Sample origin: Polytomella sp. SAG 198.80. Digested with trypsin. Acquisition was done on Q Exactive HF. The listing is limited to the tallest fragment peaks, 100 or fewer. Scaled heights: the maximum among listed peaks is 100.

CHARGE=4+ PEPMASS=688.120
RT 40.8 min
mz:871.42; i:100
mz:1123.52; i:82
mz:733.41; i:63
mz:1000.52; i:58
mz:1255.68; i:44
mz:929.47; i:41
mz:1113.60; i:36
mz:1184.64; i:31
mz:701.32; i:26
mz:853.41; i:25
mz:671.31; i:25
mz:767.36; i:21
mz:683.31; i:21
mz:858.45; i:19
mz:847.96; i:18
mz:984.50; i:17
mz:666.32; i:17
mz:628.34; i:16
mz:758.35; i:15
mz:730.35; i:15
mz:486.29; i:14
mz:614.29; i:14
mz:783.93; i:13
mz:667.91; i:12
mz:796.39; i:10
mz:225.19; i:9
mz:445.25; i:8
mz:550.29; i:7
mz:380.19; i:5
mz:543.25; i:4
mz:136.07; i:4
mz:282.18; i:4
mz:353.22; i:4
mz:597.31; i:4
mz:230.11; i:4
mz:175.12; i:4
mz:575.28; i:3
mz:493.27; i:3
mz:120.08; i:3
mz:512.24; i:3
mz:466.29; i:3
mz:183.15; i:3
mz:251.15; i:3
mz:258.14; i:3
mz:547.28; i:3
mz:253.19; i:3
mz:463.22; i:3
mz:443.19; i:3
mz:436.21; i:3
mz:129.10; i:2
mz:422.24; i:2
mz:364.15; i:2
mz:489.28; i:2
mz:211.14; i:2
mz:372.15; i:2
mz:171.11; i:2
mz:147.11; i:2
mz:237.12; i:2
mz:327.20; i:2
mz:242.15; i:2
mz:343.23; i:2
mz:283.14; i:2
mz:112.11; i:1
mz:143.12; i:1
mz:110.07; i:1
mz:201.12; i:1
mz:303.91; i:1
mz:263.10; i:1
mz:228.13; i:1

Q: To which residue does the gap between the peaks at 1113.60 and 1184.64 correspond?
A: Subtraction gives 71.04, which matches the residue mass of alanine (A) (71.04).

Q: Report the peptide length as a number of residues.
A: 27 residues in total.

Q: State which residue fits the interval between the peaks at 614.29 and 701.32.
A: Observed 87.03, residue mass 87.03, matched to serine (S).

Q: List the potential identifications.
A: IHEYASIGLAGATPIAALAAKDEPLEK (99%)

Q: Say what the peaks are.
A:
147.11,y(1)
486.29,y(4)
730.35,y(6)
858.45,y(7)
1000.52,y(9)
1113.60,y(10)
1184.64,y(11)
1255.68,y(12)
628.34,y(12)(2+)
733.41,y(14)(2+)
489.28,y(14)(3+)
783.93,y(15)(2+)
847.96,y(17)(2+)
251.15,b(2)
380.19,b(3)
543.25,b(4)
614.29,b(5)
701.32,b(6)
871.42,b(8)
436.21,b(8)(2+)
984.50,b(9)
129.10,y(1)-H2O
258.14,y(2)-H2O
597.31,y(5)-H2O
683.31,b(6)-H2O
796.39,b(7)-H2O
853.41,b(8)-H2O
143.12,int(IG-CO)
171.11,int(IG)
183.15,int(PI-CO)
201.12,int(SI)
211.14,int(PI)
230.11,int(GAT)
242.15,int(GLA)
282.18,int(PIA)
327.20,int(AALA)
353.22,int(PIAA)
364.15,int(EYA)
110.07,immonium H
136.07,immonium Y

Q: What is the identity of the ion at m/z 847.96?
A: The m/z 847.96 peak is y(17)(2+), meaning the last 17 residues (GATPIAALAAKDEPLEK), charge 2+.

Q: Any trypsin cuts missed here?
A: Count: 1. Location: after K21.

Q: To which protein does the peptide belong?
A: Succinate dehydrogenase [ubiquinone] cytochrome b small subunit (PPAR00522_LOCUS734, A0A7S0UJ94, Polytomella parva), residues 21 to 47.

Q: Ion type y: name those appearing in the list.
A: y1, y4, y6, y7, y9, y10, y11, y12, y14, y15 and y17.